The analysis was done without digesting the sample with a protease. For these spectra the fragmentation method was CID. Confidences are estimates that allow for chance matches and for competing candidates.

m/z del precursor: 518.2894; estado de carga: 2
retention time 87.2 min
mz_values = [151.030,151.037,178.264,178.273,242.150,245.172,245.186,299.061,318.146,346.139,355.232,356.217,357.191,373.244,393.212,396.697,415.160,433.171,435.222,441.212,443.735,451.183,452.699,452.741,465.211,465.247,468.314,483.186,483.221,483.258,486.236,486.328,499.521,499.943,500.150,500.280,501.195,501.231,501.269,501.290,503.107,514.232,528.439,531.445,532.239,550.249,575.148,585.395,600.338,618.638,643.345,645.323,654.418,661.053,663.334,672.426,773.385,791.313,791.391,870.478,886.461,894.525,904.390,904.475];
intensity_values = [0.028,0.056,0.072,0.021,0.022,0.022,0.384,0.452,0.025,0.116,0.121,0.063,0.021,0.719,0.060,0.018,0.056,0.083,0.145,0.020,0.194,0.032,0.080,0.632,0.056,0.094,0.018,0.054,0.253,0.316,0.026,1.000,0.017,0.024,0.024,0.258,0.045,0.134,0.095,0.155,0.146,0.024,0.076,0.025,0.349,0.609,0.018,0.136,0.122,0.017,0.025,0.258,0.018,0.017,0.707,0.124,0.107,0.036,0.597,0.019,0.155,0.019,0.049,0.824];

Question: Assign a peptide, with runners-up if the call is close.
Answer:
1) EYASVLQLL (confident, 99%)

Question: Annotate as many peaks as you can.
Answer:
245.186: y2+ +LL
373.244: y3+ +Q
486.328: y4+ +L
585.395: y5+ +V
672.426: y6+ +S
451.183: b4+
550.249: b5+ +V
663.334: b6+ +L
791.391: b7+ +Q
904.475: b8+ +L
355.232: y3-H2O+
356.217: y3-NH3+
468.314: y4-H2O+
654.418: y6-H2O+
346.139: b3-H2O+
433.171: b4-H2O+
532.239: b5-H2O+
645.323: b6-H2O+
773.385: b7-H2O+
886.461: b8-H2O+
242.150: internal LQ

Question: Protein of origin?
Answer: Origin recognition complex subunit 3 (ORC3, Q9UBD5), residues 452 to 460.

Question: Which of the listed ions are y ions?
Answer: y2, y3, y4, y5 and y6.